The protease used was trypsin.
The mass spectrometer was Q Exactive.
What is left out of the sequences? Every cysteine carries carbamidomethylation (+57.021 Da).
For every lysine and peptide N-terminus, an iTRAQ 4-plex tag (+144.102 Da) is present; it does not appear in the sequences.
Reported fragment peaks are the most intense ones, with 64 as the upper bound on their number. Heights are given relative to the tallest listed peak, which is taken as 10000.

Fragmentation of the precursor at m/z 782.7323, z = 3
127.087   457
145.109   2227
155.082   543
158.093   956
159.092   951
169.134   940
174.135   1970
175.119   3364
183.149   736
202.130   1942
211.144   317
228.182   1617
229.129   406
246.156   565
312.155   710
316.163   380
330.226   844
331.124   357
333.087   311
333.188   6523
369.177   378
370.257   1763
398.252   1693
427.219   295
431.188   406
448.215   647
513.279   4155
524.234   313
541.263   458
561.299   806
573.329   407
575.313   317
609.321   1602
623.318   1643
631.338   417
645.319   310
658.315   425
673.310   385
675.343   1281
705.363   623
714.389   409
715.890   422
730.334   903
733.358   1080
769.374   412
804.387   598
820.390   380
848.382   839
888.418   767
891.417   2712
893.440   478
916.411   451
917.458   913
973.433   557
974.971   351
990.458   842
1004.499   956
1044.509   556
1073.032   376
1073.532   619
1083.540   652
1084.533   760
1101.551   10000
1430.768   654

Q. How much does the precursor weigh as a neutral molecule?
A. Subtract 1.00728 from the m/z and multiply the result by 3: 2345.175 Da.

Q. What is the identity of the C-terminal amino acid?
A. Arginine, symbol R.

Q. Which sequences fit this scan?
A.
  GPVDCGWGKPISENLDSAR	high

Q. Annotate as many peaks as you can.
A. 145.11 [whole tag] | 158.09 [y1-NH3] | 159.09 [immonium W] | 174.14 [a1] | 175.12 [y1] | 183.15 [int. PI-CO] | 202.13 [b1] | 211.14 [int. PI] | 229.13 [y2-NH3] | 246.16 [y2] | 312.16 [int. PVD] | 316.16 [y3-NH3] | 330.23 [int. GK] | 331.12 [int. SEN] | 333.09 [int. DCG] | 333.19 [y3] | 370.26 [a3] | 398.25 [b3] | 427.22 [int. PISE] | 431.19 [y4-NH3] | 448.22 [y4] | 513.28 [b4] | 541.26 [int. PISEN] | 561.30 [y5] | 573.33 [int. GWGK] | 623.32 [b9²⁺] | 645.32 [a5] | 658.32 [y6-NH3] | 673.31 [b5] | 675.34 [y6] | 715.89 [y12²⁺] | 730.33 [b6] | 804.39 [y7] | 888.42 [a7] | 891.42 [y8] | 893.44 [b14²⁺] | 916.41 [b7] | 917.46 [y15²⁺] | 973.43 [b8] | 974.97 [y16²⁺] | 1004.50 [y9] | 1073.03 [y18²⁺] | 1073.53 [y18²⁺ M+1] | 1083.54 [y10-H2O] | 1084.53 [y10-NH3] | 1101.55 [y10] | 1430.77 [y12]

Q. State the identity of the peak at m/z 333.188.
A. You are looking at y3 at m/z 333.188, which corresponds to the last 3 residues (SAR), charge 1+.

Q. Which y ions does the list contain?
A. y1, y2, y3, y4, y5, y6, y7, y8, y9, y10, y12, y15, y16 and y18.

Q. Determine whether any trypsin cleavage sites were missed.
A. No site was missed.

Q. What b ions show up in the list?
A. b1, b3, b4, b5, b6, b7, b8, b9 and b14.